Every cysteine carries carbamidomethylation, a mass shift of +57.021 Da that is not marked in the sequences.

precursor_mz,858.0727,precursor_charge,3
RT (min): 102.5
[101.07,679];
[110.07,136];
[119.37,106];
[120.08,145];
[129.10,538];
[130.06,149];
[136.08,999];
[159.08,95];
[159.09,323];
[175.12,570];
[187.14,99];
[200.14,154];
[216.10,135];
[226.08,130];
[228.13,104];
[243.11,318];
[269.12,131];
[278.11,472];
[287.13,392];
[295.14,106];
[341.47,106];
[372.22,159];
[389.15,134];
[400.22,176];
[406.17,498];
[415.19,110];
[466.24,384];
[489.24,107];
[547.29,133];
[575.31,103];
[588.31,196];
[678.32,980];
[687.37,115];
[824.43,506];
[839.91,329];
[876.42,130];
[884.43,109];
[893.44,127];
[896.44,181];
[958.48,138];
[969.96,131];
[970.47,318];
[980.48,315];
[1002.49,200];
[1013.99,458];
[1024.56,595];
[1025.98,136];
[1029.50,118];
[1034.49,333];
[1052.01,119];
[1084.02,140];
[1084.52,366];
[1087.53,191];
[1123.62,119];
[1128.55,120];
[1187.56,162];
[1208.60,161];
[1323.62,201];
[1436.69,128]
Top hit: YNQVEM(+15.99)LNQIDDLSSKPNYER - 99%
Theoretical neutral mass: 2571.1911 Da
Bond coverage: 14 of 20
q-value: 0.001
Assigned peaks:
136.08 → Imm-Y
678.32 → y5
101.07 → Imm-Q
175.12 → y1
406.17 → b3
278.11 → b2
287.13 → y2-NH3
1034.49 → y17++
839.91 → y14++
243.11 → internal NQ
980.48 → y8
1323.62 → y11
1002.49 → y17-CH4SO++
896.44 → y15++
400.22 → internal SSKP
1208.60 → y10
200.14 → internal QV-CO
1084.02 → y18++
1025.98 → y17-NH3++
389.15 → b3-NH3
547.29 → y9++
969.96 → y16++
876.42 → y7-NH3
1436.69 → y12
893.44 → y7
228.13 → internal QV

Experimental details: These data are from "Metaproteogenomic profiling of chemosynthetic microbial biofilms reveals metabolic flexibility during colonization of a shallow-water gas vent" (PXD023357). The sample: organism: microbial mat metagenome (Epsilon- and Gammaproteobacteria); material: filamentous microbial biofilm; setting: shallow-water marine gas vent, about 3 m depth; extract: total protein, Laemmli buffer and urea, in-gel trypsin digest; method: label-free nanoLC-MS/MS, C18, Q Exactive HF, data-dependent acquisition. Digestion protease: trypsin.